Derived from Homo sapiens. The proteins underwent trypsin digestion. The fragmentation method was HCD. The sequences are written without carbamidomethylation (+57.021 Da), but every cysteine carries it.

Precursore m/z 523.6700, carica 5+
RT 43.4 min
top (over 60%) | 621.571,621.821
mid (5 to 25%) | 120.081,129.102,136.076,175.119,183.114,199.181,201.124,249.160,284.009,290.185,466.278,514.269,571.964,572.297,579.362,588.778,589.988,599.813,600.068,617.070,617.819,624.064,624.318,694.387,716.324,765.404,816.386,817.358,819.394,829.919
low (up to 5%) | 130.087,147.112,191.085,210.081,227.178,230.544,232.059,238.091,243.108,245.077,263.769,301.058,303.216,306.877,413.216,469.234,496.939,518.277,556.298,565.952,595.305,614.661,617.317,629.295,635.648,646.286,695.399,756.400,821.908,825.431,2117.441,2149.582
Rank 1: MSDRLEDTSLRLKDEMDLYKR
ID confidence: probable, 90%
PTMs: none | Elemental formula: C109H184N32O38S2 | Precursor error: +9.4 ppm | Intensity explained: 23% | Bond coverage: 8 of 20 | Organism: Homo sapiens | Measured neutral mass: 2613.314 Da | Stretches of unproven order: M1-D7, S9-E15
Fragment assignments:
136.076  imm. Y
175.119  y1
191.085  a2
290.185  y4^2
303.216  y2
413.216  y6^2
466.278  y3
469.234  y7-NH3^2
556.298  y13^3
579.362  y4
589.988  y14^3
694.387  y5
821.908  b14-H2O^2
825.431  y6